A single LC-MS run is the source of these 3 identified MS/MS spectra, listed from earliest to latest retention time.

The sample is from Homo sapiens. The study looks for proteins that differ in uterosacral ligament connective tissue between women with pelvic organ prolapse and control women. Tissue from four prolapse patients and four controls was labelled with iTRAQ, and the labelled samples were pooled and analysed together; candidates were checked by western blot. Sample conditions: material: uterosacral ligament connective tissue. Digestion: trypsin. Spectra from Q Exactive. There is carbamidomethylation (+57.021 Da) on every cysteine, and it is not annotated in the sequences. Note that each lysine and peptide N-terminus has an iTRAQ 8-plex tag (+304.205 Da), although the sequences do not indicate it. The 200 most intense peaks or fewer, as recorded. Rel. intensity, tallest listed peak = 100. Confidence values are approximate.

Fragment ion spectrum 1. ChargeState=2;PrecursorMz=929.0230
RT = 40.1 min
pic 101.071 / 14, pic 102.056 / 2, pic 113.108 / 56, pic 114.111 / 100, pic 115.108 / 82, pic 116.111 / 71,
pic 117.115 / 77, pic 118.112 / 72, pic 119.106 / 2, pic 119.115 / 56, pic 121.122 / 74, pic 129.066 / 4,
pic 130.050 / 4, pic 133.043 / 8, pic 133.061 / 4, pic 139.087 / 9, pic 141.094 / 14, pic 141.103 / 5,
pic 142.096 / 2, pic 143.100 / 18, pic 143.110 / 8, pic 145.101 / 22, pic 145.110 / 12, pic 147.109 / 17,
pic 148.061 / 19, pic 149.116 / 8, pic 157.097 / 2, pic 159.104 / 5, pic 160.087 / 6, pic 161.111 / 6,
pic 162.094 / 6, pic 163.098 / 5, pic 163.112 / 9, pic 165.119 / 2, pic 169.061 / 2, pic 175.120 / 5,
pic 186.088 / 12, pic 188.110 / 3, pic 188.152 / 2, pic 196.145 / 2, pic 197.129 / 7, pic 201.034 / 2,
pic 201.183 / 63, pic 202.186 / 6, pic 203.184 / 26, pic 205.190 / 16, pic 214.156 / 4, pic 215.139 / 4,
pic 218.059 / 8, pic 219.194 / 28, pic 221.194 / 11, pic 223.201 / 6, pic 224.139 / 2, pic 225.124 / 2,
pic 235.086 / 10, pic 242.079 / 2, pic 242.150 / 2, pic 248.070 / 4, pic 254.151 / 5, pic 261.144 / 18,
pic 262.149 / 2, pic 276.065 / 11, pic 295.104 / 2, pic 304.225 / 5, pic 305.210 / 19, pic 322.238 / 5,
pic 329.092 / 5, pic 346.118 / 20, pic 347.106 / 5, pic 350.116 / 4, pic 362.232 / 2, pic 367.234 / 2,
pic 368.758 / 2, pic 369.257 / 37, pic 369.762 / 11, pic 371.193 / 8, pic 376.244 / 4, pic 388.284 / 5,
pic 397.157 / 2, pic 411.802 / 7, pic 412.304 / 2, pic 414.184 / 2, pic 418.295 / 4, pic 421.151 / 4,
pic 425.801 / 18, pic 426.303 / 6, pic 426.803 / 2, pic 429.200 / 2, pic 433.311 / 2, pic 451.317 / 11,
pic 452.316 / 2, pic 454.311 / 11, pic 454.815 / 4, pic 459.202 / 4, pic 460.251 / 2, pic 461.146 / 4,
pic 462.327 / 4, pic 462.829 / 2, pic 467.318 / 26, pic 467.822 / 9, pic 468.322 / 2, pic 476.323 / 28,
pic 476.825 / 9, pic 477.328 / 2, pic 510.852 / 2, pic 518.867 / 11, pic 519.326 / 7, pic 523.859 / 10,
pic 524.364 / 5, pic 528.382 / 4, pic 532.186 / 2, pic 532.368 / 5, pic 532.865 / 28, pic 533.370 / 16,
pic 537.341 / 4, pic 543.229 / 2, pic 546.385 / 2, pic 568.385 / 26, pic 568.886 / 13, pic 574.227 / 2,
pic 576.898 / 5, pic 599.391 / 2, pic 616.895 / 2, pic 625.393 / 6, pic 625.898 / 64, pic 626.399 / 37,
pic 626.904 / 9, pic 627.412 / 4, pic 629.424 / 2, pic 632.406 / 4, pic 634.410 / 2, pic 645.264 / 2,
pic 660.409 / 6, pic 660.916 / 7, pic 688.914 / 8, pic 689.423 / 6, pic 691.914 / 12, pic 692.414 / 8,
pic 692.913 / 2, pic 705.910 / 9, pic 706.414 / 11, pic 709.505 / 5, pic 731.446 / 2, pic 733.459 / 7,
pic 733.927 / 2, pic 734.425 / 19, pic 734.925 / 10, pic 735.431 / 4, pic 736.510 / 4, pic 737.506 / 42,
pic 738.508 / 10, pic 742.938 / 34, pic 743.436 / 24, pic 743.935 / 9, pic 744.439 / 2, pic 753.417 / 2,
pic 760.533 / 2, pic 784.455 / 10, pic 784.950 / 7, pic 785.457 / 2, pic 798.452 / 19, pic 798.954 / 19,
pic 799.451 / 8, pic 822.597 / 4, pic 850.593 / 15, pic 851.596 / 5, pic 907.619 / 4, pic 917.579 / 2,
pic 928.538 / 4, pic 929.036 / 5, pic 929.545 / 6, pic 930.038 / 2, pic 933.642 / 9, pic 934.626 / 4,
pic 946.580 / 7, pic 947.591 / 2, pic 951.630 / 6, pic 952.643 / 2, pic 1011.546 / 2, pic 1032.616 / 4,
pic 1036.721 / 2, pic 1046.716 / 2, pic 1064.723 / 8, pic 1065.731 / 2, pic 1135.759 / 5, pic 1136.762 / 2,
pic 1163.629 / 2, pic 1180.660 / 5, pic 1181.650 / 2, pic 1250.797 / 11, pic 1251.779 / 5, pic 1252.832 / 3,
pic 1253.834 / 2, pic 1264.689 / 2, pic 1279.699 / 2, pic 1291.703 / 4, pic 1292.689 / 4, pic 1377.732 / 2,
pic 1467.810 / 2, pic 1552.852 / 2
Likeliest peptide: KITIADCGQLE picked at isotope +1
Chance of being right: 99%
Matched peaks: Q immonium = 101.071, E immonium = 102.056, tag reporter = 113.108, tag reporter = 114.111, tag reporter = 115.108, tag reporter = 116.111, tag reporter = 117.115, tag reporter = 118.112, tag reporter = 119.106, tag reporter = 119.115, tag reporter = 121.122, y1-H2O = 130.050, C(cam) immonium = 133.043, y1 = 148.061, y2 = 261.144, y2 M+1 = 262.149, intact tag = 305.210, int. CGQ = 346.118, y3-H2O = 371.193, y4-NH3 = 429.200, int. CGQL = 459.202, int. DCGQ = 461.146, b5(2+) = 568.385, b5(2+) M+1 = 568.886, b6-H2O(2+) = 616.895, b6(2+) = 625.898, b6(2+) M+1 = 626.399, b6(2+) M+2 = 626.904, b7(2+) = 705.910, b7(2+) M+1 = 706.414, a1 = 709.505, b8(2+) = 734.425, b8(2+) M+1 = 734.925, b8(2+) M+2 = 735.431, b1 = 737.506, b1 M+1 = 738.508, b9(2+) = 798.452, b9(2+) M+1 = 798.954, b9(2+) M+2 = 799.451, a2 = 822.597, b2 = 850.593, b2 M+1 = 851.596, b3-H2O = 933.642, b3-NH3 = 934.626, b3 = 951.630, b4-H2O = 1046.716, b4 = 1064.723, b4 M+1 = 1065.731, b5 = 1135.759, b5 M+1 = 1136.762, b6 = 1250.797

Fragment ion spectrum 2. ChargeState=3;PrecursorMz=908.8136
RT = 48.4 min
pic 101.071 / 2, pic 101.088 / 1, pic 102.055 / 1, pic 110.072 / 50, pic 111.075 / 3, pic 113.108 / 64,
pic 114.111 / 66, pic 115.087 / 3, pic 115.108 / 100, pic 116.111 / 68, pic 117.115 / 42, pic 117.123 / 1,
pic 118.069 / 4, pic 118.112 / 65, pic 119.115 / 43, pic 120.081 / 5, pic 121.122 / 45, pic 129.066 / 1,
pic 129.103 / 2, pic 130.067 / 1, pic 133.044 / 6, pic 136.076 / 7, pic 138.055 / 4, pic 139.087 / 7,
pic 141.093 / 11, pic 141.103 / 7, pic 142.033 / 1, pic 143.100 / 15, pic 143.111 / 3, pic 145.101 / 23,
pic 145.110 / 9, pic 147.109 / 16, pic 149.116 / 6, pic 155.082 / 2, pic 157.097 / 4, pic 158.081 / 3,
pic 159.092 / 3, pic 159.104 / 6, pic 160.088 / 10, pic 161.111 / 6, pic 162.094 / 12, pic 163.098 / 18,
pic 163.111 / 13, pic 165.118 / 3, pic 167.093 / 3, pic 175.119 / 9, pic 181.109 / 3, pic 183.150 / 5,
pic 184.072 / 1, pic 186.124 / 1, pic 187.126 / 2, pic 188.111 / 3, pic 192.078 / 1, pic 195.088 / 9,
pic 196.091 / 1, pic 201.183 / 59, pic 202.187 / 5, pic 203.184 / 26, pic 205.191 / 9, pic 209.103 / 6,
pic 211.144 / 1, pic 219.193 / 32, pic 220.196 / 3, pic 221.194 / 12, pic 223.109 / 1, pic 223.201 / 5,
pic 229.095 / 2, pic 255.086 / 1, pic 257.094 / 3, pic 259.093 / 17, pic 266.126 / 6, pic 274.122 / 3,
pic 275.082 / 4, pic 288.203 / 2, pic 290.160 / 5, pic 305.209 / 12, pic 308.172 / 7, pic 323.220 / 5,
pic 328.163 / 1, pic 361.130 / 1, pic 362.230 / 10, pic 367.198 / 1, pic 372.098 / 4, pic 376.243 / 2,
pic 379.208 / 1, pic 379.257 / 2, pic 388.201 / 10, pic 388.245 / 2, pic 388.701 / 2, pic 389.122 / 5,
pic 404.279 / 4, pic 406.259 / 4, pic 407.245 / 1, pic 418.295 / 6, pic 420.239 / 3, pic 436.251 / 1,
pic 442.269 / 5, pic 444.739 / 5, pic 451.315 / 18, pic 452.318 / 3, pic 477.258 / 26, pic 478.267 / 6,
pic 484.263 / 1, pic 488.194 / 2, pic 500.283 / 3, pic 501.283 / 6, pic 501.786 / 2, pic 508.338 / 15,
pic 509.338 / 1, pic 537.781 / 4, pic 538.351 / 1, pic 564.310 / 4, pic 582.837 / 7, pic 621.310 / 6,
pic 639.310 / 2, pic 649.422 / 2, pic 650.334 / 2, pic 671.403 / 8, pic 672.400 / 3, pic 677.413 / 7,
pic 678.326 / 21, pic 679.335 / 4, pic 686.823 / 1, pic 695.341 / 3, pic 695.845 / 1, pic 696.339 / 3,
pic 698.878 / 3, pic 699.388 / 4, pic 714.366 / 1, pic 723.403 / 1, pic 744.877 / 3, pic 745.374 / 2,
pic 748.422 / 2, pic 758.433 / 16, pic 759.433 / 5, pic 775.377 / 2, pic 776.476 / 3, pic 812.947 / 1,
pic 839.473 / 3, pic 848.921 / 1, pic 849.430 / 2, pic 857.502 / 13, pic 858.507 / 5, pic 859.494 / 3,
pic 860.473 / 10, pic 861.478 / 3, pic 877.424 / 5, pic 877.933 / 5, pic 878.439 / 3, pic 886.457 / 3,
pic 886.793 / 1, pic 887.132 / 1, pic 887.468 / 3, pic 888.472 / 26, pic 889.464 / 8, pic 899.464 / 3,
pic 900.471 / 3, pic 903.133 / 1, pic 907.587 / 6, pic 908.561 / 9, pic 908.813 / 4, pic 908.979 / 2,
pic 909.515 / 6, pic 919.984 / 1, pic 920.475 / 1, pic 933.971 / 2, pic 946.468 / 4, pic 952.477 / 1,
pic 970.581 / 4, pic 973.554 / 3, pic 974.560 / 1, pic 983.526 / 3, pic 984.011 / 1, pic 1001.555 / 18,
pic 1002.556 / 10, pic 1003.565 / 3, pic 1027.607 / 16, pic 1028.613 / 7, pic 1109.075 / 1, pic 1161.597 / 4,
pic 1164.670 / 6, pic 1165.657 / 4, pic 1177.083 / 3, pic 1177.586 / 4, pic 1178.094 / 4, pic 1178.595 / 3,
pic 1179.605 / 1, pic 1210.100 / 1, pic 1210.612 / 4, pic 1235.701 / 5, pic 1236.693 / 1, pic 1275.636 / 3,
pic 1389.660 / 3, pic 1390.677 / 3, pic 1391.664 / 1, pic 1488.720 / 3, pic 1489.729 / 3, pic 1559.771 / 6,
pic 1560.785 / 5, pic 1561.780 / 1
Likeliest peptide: GDSGGPLLCNNVAHGIVSYGK picked at isotope +1
Chance of being right: 99%
Matched peaks: H immonium = 110.072, H immonium M+1 = 111.075, tag reporter = 113.108, tag reporter = 114.111, tag reporter = 115.108, tag reporter = 116.111, tag reporter = 117.115, tag reporter = 117.123, tag reporter = 118.112, tag reporter = 119.115, tag reporter = 121.122, C(cam) immonium = 133.044, Y immonium = 136.076, int. AHG = 266.126, int. VAH = 308.172, int. NNV = 328.163, b1 = 362.230, int. AHGI = 379.208, int. CNN = 389.122, y1 = 451.315, y1 M+1 = 452.318, b2 = 477.258, int. CNNV = 488.194, y2 = 508.338, y2 M+1 = 509.338, y8(2+) = 582.837, b4 = 621.310, a5 = 650.334, y3 = 671.403, b5 = 678.326, b5 M+1 = 679.335, y4 = 758.433, y4 M+1 = 759.433, b6 = 775.377, b14(2+) = 848.921, b14(2+) M+1 = 849.430, y5 = 857.502, y5 M+1 = 858.507, a7 = 860.473, a7 M+1 = 861.478, b15(2+) = 877.424, b7 = 888.472, b16(2+) = 933.971, y6 = 970.581, a8 = 973.554, a8 M+1 = 974.560, b17(2+) = 983.526, b8 = 1001.555, b8 M+1 = 1002.556, b8 M+2 = 1003.565, y7 = 1027.607, y7 M+1 = 1028.613, b9 = 1161.597, y8 = 1164.670, y9 = 1235.701, b10 = 1275.636, b11 = 1389.660, b12 = 1488.720, b12 M+1 = 1489.729, b13 = 1559.771, b13 M+1 = 1560.785, b13 M+2 = 1561.780

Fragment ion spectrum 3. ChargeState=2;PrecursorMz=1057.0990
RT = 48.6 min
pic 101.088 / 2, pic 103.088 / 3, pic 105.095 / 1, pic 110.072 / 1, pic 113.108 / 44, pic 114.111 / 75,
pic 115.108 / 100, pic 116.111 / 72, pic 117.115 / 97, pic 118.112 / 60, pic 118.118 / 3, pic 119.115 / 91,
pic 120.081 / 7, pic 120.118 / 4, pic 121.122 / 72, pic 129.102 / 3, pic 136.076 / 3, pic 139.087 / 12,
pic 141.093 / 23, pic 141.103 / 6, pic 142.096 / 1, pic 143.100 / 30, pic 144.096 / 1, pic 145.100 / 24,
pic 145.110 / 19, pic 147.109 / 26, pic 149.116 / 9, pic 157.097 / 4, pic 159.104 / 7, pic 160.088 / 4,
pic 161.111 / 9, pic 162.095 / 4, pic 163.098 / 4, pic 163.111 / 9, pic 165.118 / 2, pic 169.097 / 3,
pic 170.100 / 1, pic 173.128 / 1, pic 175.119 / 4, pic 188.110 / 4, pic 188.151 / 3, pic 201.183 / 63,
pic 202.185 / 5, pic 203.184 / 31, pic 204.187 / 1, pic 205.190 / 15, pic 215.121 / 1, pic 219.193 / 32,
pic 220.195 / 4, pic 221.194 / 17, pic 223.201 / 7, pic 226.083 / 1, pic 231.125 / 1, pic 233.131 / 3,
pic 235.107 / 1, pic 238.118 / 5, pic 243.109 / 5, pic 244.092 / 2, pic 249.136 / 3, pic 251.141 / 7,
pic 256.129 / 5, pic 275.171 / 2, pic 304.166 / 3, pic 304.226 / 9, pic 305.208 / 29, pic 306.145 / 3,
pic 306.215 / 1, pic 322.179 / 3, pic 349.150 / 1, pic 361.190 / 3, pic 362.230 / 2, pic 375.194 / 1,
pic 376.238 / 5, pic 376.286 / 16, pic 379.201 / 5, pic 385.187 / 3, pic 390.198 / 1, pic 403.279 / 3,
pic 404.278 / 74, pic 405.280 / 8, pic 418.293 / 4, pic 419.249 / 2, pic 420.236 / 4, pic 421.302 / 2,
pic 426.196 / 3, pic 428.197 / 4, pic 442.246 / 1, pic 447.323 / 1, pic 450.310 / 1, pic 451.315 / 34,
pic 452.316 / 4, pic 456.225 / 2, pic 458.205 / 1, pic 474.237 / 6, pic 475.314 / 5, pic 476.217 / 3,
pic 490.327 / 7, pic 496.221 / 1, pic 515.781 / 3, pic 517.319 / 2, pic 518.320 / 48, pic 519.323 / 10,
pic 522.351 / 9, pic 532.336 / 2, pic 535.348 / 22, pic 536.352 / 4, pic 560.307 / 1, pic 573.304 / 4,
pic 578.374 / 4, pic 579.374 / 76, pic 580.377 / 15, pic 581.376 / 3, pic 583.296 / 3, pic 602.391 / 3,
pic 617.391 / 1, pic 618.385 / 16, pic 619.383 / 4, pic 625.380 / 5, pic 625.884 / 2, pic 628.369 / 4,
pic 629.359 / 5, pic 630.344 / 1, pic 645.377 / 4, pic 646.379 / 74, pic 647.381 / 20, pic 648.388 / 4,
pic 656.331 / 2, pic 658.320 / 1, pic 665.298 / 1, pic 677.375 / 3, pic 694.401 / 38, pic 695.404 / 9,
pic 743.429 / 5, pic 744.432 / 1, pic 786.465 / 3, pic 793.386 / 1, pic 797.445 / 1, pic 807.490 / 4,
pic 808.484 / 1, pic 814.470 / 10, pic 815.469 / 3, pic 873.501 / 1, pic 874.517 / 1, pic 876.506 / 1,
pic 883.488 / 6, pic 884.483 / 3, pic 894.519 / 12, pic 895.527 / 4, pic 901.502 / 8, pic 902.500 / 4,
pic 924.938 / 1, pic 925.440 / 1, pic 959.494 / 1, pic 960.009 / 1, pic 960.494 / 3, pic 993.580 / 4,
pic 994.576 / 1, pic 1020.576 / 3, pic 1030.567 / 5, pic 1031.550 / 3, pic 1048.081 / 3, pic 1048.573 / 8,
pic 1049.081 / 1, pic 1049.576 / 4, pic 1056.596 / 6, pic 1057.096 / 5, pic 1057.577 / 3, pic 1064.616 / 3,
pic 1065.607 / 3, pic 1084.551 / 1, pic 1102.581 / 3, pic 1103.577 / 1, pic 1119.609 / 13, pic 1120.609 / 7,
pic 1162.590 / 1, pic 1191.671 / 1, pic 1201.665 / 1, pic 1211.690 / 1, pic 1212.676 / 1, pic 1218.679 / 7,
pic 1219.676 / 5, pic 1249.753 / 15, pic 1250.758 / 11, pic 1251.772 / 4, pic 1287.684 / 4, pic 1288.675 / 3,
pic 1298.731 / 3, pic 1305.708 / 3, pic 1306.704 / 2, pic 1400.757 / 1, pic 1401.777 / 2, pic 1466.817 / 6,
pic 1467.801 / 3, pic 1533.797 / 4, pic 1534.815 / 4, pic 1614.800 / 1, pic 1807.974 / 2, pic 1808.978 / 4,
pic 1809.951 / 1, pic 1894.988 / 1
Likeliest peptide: VNQPASFAVSLN[+0.9840]GAK picked at isotope +1
Chance of being right: 90%
Matched peaks: tag reporter = 113.108, tag reporter = 114.111, tag reporter = 115.108, tag reporter = 116.111, tag reporter = 117.115, tag reporter = 118.112, tag reporter = 118.118, tag reporter = 119.115, tag reporter = 120.118, tag reporter = 121.122, int. PA-CO = 141.103, int. PA = 169.097, int. SF = 235.107, int. PAS-H2O = 238.118, int. NQ = 243.109, int. N[+0.9840]GA = 244.092, int. PAS = 256.129, int. ASF = 306.145, a1 = 376.286, b1 = 404.278, b1 M+1 = 405.280, y1 = 451.315, y1 M+1 = 452.316, a2 = 490.327, b2 = 518.320, b2 M+1 = 519.323, y2 = 522.351, int. PASFAV = 573.304, y3 = 579.374, y3 M+1 = 580.377, y3 M+2 = 581.376, a3 = 618.385, a3 M+1 = 619.383, b3-H2O = 628.369, b3-NH3 = 629.359, b3 = 646.379, b3 M+1 = 647.381, b3 M+2 = 648.388, y4-NH3 = 677.375, y4 = 694.401, y4 M+1 = 695.404, b4 = 743.429, b4 M+1 = 744.432, b5-NH3 = 797.445, y5 = 807.490, b5 = 814.470, b5 M+1 = 815.469, a6 = 873.501, y6-H2O = 876.506, b6-H2O = 883.488, b6-H2O M+1 = 884.483, y6 = 894.519, y6 M+1 = 895.527, b6 = 901.502, b6 M+1 = 902.500, y7 = 993.580, y7 M+1 = 994.576, a7 = 1020.576, b7-H2O = 1030.567, b7-NH3 = 1031.550, precursor-NH3(2+) = 1048.081, b7 = 1048.573, b7 M+1 = 1049.576, precursor(2+) = 1056.596, precursor(2+) M+1 = 1057.096, y8 = 1064.616, b8-NH3 = 1102.581, b8-NH3 M+1 = 1103.577, b8 = 1119.609, b8 M+1 = 1120.609, b9-NH3 = 1201.665, y9 = 1211.690, b9 = 1218.679, b9 M+1 = 1219.676, b10-H2O = 1287.684, y10 = 1298.731, b10 = 1305.708, b10 M+1 = 1306.704, b11-H2O = 1400.757, b11-NH3 = 1401.777, y12 = 1466.817, b12 = 1533.797